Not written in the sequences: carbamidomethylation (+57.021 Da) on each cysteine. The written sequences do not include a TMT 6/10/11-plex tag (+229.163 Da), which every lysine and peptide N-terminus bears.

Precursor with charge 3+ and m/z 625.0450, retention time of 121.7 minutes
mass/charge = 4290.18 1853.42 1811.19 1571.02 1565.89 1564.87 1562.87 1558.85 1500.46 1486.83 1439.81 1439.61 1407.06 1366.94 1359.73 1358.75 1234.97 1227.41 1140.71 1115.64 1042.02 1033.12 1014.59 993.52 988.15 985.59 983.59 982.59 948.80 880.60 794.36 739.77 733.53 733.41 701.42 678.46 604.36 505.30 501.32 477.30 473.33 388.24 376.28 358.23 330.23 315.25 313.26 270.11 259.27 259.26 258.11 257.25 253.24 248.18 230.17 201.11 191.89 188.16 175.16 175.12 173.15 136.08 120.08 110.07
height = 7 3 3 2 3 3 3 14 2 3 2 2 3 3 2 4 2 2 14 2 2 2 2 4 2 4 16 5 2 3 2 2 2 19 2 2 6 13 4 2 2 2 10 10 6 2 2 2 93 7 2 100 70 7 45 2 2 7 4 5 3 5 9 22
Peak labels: imm F at 120.08; imm Y at 136.08; whole tag at 230.17; a1 at 330.23; b1 at 358.23; y1 at 376.28; a2 at 477.30; b2 at 505.30; b3 at 604.36; b4 at 733.41; y2 at 733.53; y3 at 880.60; b6 at 993.52; y5 at 1140.71
Best match: QFVEPYFKK
Est. probability: 0.99
Alternative assignments: none found
Modified residues: only the fixed ones
Molecular formula: C83[13C]12H144N15[15N]3O20
Theoretical neutral mass: 1872.1118 Da
Precursor mass error: +0.7 ppm
Backbone bonds with an ion: 7 of 8
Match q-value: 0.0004

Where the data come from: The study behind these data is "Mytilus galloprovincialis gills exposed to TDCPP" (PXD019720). The origin of the sample is Mytilus galloprovincialis. Recorded for this sample: run type: fraction series; material: gills; mixed conditions: control, solvent control (acetone) and TDCPP 10 µg/L at 7 and 28 days; extract: high pH reversed-phase peptide fraction; fraction: fraction 7. Digestion was done with trypsin. Instrument of acquisition: LTQ Orbitrap Elite.